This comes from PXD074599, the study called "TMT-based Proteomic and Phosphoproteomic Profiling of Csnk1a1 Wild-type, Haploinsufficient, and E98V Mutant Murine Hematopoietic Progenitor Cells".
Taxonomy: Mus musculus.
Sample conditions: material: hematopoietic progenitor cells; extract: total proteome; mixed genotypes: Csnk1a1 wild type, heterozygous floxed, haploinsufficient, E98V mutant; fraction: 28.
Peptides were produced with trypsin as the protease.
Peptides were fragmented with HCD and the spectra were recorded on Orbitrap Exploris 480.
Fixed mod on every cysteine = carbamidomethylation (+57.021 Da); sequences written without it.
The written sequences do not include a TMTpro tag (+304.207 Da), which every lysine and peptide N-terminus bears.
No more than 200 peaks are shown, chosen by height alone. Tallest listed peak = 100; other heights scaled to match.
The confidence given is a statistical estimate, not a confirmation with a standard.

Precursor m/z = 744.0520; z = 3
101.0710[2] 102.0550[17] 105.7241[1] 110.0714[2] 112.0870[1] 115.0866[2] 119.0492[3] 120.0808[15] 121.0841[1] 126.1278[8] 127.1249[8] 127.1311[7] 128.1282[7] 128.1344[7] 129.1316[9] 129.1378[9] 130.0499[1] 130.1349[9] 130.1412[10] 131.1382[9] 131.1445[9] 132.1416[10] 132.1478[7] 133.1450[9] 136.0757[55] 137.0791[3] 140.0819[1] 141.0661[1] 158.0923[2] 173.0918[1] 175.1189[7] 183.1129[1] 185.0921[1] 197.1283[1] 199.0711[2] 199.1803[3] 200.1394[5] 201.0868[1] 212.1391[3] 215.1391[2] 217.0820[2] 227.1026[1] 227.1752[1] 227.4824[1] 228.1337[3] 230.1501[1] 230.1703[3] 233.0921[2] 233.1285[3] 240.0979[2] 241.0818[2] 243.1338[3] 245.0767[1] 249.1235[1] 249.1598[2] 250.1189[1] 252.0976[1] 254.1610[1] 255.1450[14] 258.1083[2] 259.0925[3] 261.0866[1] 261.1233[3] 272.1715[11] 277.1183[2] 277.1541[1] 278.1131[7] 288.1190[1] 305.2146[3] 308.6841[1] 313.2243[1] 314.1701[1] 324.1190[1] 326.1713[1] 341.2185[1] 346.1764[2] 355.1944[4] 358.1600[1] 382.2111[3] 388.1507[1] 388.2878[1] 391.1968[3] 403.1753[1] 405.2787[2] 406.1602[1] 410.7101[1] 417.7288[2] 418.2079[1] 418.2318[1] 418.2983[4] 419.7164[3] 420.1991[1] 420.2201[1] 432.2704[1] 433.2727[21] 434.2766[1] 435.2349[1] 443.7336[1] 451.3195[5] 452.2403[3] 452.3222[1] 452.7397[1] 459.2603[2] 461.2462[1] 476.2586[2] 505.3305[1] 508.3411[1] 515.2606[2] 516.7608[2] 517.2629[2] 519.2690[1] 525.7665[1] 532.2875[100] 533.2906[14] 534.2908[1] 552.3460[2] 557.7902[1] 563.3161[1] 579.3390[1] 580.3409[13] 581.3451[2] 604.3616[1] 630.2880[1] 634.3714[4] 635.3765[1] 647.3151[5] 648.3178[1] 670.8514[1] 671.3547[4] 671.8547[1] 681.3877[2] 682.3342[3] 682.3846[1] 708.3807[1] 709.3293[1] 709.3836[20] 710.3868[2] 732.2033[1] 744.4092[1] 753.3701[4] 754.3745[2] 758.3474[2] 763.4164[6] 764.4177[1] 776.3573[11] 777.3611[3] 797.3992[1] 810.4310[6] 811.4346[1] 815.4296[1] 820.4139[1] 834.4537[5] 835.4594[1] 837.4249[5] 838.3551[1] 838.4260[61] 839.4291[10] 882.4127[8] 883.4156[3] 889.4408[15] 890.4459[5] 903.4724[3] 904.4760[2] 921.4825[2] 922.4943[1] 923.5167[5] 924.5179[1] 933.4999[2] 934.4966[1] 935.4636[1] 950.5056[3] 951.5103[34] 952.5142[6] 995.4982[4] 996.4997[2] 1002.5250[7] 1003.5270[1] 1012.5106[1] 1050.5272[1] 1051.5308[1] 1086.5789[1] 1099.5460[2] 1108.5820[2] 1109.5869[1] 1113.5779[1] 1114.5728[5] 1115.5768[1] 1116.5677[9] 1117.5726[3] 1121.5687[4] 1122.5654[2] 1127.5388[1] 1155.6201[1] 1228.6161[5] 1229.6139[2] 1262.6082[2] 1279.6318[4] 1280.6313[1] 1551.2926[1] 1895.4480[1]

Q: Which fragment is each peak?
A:
y4	532.2875
b4	838.4260
immonium Y	136.0757
b5	951.5103
b1	433.2727
b3	709.3836
immonium E	102.0550
immonium F	120.0808
y7	889.4408
y2-NH3	255.1450
y4 iso1	533.2906
b2	580.3409
y6	776.3573
y2	272.1715
b4 iso1	839.4291
tag reporter	132.1416
tag reporter	130.1412
tag reporter	129.1316
tag reporter	131.1382
tag reporter	131.1445
tag reporter	129.1378
tag reporter	130.1349
tag reporter	133.1450
y9	1116.5677
tag reporter	127.1249
tag reporter	126.1278
tag reporter	128.1282
tag reporter	128.1344
y1	175.1189
int YN	278.1131
tag reporter	132.1478
y8	1002.5250
tag reporter	127.1311
b5 iso1	952.5142
a4	810.4310
b7	1228.6161
a5	923.5167
int NL-CO	200.1394
b6	1114.5728
y7 iso1	890.4459
y5	647.3151
y10	1279.6318
immonium Y iso1	137.0791
int LYN	391.1968
y9 iso1	1117.5726
int LI-CO	199.1803
int PY-CO	233.1285
int EE	259.0925
y6 iso1	777.3611
whole tag	305.2146
int EL	243.1338
int NL	228.1337
int PY	261.1233
a3	681.3877
b3 iso1	710.3868
int FE	277.1183
y9-NH3	1099.5460
int EE-H2O	241.0818
b5-H2O	933.4999
y6-H2O	758.3474
int LY-CO	249.1598
y4-NH3	515.2606
a2	552.3460
int EL-CO	215.1391
b7 iso1	1229.6139
a1	405.2787
int ED-CO	217.0820
y1-NH3	158.0923
y10-NH3	1262.6082
immonium Q	101.0710
b2 iso1	581.3451
immonium R-NH3	112.0870
b2-NH3	563.3161
y3-NH3	418.2079
y8 iso1	1003.5270
a5 iso1	924.5179
int LI	227.1752
int FEE	406.1602
int IED	358.1600
a6	1086.5789
int LY	277.1541
y5-NH3	630.2880
b4-H2O	820.4139
b1 iso1	434.2766
y3	435.2349
immonium F iso1	121.0841
y10 iso1	1280.6313
precursor++	1115.5768
a4 iso1	811.4346
int ED	245.0767
int FE-CO	249.1235
int FEE-H2O	388.1507
y4 iso2	534.2908
b5-H2O iso1	934.4966
a3 iso1	682.3846
y5 iso1	648.3178
y2-H2O	254.1610
int YN-CO	250.1189
int NLI	341.2185

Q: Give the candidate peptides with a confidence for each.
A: {"QFEELYNLIEDPYPR": "confident"}

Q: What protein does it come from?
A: Condensin-2 complex subunit G2 (Ncapg2, Q6DFV1), residues 376 to 390.

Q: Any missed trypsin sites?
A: No site was missed.